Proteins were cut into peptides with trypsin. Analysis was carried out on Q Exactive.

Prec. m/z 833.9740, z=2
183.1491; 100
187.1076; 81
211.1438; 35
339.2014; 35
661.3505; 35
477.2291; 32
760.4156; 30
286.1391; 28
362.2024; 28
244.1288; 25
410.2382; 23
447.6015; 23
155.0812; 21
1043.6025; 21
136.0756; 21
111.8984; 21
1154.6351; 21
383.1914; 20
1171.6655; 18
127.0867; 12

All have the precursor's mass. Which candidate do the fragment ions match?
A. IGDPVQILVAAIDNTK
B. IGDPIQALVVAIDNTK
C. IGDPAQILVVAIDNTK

Chosen: B (IGDPIQALVVAIDNTK). Ion types: b and y; matched: 5 for A, 8 for B and 6 for C.

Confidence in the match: 0.99
Assigned peaks: y3 362.2024, y4 477.2291, y6 661.3505, y7 760.4156, y10 1043.6025, y11 1171.6655, b3 286.1391, b4 383.1914, y11-NH3 1154.6351, internal PIQ 339.2014, internal PIQA 410.2382